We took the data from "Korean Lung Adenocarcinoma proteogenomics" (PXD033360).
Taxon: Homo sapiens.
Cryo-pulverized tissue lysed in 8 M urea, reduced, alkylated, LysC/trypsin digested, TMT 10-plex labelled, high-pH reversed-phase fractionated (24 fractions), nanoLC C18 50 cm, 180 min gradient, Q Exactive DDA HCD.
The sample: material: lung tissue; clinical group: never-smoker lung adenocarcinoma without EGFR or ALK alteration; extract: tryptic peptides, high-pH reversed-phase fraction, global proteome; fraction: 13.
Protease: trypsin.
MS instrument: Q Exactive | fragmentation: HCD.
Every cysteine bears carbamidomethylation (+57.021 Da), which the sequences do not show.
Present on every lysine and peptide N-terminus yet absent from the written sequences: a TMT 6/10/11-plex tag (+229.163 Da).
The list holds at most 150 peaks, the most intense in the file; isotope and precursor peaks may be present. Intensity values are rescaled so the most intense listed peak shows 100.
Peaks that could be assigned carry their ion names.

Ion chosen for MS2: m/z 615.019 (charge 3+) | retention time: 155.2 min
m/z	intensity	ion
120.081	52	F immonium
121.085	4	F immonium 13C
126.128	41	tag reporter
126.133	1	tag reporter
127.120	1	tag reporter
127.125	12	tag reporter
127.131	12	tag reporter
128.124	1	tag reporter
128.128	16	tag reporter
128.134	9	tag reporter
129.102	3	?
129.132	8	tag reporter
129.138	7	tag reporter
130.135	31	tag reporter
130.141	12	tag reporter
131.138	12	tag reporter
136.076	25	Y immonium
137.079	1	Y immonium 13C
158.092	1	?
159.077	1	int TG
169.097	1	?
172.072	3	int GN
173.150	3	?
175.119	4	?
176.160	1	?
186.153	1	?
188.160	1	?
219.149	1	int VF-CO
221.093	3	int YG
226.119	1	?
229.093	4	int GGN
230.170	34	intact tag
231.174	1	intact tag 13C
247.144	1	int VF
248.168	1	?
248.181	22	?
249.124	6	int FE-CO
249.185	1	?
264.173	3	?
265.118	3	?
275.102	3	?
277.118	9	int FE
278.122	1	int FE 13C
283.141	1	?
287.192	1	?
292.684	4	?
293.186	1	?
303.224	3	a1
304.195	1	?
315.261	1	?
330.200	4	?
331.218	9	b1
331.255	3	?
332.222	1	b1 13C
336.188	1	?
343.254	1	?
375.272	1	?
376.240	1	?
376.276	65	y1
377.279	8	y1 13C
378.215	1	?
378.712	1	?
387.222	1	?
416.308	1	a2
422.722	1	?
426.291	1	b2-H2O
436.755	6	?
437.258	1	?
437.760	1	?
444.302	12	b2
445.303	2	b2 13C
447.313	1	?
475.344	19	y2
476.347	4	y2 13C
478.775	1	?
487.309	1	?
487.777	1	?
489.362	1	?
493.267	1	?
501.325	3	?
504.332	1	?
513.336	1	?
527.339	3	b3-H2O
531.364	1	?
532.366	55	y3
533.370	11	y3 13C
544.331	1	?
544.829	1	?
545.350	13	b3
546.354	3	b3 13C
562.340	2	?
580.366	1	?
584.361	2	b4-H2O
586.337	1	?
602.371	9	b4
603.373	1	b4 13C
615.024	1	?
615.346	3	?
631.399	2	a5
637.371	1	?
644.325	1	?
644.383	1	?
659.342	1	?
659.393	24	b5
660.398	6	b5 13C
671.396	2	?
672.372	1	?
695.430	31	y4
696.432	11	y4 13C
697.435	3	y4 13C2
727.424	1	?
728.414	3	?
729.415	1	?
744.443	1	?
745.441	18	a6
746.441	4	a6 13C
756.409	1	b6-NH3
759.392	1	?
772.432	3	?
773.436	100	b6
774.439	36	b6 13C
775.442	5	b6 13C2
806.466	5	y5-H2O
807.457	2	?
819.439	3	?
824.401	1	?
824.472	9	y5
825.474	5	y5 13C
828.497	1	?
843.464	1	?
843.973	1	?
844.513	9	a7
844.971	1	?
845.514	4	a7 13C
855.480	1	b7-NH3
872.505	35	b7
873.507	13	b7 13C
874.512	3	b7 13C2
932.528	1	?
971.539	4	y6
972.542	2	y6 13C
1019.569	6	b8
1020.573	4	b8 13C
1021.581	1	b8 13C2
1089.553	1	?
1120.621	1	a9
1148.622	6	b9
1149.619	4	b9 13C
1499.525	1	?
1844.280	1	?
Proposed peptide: TLTGGNVFEYGVK
Estimated confidence: 0.99
Not ruled out: nothing close
PTMs: only the fixed ones; Molecular formula: C79[13C]8H137N17[15N]2O24; Share of listed intensity explained: 87%; Cleavages seen: 12 of 12; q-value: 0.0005; Specificity: one end was not made by the enzyme